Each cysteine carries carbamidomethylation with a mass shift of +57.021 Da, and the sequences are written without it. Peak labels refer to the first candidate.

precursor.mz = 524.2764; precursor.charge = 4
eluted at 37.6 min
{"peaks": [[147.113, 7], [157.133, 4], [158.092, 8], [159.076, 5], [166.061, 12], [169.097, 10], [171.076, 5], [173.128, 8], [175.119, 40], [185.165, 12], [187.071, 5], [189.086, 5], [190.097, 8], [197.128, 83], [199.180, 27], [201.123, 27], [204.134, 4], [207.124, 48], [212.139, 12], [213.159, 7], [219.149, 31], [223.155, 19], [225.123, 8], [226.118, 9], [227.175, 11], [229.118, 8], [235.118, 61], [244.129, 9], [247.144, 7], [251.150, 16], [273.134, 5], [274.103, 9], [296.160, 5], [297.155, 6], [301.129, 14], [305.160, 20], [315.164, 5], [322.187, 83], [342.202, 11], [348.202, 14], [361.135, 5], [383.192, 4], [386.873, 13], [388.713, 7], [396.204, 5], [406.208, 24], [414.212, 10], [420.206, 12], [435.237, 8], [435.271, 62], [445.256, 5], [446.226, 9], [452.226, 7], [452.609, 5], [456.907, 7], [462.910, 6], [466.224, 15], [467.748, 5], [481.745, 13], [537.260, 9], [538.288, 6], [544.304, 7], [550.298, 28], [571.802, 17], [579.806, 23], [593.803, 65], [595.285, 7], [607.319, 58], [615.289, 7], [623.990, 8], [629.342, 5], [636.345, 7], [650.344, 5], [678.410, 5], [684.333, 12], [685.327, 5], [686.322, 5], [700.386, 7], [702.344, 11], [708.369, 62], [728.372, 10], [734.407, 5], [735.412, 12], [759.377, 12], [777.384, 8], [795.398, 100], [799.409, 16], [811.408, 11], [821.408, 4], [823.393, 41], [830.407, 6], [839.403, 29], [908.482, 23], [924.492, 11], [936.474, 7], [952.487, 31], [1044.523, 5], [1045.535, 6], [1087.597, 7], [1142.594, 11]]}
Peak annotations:
y1 175.119
y2 322.187
y3 435.271
y4 550.298
y5 607.319
y6 708.369
y7 795.398
y8 908.482
y9 1045.535
y10 1142.594
y10²⁺ 571.802
y16³⁺ 623.990
b2 225.123
b3 296.160
b6 702.344
b7 839.403
b7²⁺ 420.206
b8 952.487
b10²⁺ 593.803
b10³⁺ 396.204
b11²⁺ 650.344
b12³⁺ 462.910
b15²⁺ 830.407
y1-NH3 158.092
y2-NH3 305.160
y7-H2O 777.384
b6-H2O 684.333
a2 197.128
a7 811.408
a8 924.492
int. TG 159.076
int. ST-H2O 171.076
int. IS-CO 173.128
int. AD 187.071
int. ST 189.086
int. IS 201.123
int. PH-CO 207.124
int. HI-CO 223.155
int. DI 229.118
int. PH 235.118
int. DK 244.129
int. HI 251.150
int. YH-CO 273.134
int. TGD 274.103
int. YH 301.129
int. ADK 315.164
int. HIP 348.202
int. STGD 361.135
int. YHI 414.212
int. PHIS 435.237
Best hit: (-17.03)-QIADKYHIPHISTGDIFR (99%)
Modifications: cyclisation to pyroglutamate on the N-terminus | Calculated monoisotopic mass: 2093.0694 Da | Error: +3.4 ppm | Intensity explained: 69% | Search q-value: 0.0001 | Source protein: Adenylate kinase (adk, C7GCY3) | Taxon: Roseburia intestinalis

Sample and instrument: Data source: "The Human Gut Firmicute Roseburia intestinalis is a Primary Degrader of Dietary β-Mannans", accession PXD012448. The sample was obtained from Roseburia intestinalis L1-82. Sample conditions: strain: L1-82; genome: PRJNA30005; medium: YCFA with 0.5% glucose; time: mid-exponential phase. Protein digestion was performed with trypsin. Instrument: Q Exactive; fragmentation: HCD.